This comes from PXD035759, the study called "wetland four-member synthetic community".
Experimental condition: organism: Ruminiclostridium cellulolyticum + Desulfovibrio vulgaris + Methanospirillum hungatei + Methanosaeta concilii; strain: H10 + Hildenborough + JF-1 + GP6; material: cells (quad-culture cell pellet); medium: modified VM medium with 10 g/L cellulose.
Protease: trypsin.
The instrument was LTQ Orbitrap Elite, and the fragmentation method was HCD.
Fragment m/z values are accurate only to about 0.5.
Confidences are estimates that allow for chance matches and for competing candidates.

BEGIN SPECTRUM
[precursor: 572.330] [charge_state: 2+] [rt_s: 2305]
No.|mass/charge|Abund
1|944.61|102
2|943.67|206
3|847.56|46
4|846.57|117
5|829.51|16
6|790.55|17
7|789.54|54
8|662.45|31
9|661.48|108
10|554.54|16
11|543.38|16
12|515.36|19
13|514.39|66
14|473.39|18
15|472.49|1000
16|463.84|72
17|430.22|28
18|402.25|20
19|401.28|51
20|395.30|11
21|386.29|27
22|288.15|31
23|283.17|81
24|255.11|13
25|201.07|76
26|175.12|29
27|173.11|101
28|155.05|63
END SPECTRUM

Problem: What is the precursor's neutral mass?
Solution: The expression (m/z − 1.00728) × 2 evaluates to 1142.645 Da.

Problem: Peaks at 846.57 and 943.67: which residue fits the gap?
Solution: The residue mass of proline (P) is 97.05, which matches the gap of 97.10.

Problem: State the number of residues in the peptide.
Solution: The peptide is 10 residues long.

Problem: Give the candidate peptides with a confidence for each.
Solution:
1) AEPGQFIILR, very high

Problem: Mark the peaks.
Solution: y8^2 = 472.49 | y8 = 943.67 | y7 = 846.57 | y5 = 661.48 | y8 M+1 = 944.61 | a2 = 173.11 | b2 = 201.07 | y4 = 514.39 | y6 = 789.54 | y3 = 401.28 | y7 M+1 = 847.56 | y5 M+1 = 662.45 | y2 = 288.15 | y1 = 175.12 | y4 M+1 = 515.36 | y6 M+1 = 790.55 | y7-NH3 = 829.51

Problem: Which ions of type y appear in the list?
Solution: y1, y2, y3, y4, y5, y6, y7 and y8.